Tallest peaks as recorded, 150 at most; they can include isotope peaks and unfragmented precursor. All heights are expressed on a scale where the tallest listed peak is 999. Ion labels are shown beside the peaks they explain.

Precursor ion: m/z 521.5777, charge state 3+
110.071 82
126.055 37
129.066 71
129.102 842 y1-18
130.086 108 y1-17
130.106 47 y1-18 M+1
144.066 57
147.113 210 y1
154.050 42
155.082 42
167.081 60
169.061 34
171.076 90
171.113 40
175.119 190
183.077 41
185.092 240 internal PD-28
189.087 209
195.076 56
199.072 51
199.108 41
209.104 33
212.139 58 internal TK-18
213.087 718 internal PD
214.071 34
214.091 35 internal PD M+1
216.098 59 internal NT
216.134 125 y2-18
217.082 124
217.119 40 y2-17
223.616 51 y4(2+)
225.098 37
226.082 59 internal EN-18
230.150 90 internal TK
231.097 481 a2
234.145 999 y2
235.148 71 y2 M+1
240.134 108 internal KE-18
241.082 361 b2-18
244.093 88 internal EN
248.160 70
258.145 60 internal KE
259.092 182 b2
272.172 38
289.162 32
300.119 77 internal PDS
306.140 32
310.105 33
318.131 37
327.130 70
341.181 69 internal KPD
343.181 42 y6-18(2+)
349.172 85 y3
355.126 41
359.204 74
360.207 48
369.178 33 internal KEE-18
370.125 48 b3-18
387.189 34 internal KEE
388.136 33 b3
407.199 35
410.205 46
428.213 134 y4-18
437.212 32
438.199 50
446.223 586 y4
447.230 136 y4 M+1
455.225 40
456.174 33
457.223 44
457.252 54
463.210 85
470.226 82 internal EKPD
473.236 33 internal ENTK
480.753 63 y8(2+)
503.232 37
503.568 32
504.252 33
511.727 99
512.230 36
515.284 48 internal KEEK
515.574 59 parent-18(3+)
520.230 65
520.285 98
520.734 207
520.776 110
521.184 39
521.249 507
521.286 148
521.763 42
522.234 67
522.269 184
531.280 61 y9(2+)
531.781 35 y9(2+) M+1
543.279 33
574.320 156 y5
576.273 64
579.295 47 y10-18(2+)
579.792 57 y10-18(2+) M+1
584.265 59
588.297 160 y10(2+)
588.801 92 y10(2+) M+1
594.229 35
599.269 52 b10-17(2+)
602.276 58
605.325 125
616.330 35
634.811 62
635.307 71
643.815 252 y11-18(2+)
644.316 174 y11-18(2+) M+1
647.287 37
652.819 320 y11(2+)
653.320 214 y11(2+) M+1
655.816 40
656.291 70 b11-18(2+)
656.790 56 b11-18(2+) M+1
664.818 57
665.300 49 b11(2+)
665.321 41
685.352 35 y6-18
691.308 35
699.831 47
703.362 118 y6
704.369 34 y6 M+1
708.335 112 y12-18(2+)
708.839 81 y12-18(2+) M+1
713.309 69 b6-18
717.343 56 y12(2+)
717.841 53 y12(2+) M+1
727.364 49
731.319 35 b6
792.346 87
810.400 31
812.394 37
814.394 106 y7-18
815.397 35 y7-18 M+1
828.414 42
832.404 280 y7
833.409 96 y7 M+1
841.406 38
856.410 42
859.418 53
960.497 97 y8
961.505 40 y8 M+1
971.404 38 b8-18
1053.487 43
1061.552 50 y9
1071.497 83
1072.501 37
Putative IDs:
  [Acetyl]-SEENTKEEKPDSK, 99%
Modified residues: acetylation on the N-terminus
Formula: C63H103N17O29
Monoisotopic mass: 1561.7108 Da
Cleavages seen: 12 of 12
Neutral mass: 1561.711 Da

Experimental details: Sampled organism(s): Homo sapiens. Recorded for this sample: clinical group: histologically normal; time: adult; material: testis; extract: SDS-PAGE gel protein fractionation; method: gel fractionation, LTQ Orbitrap Elite; fraction: 14. The protease here was trypsin. Fragmentation = HCD.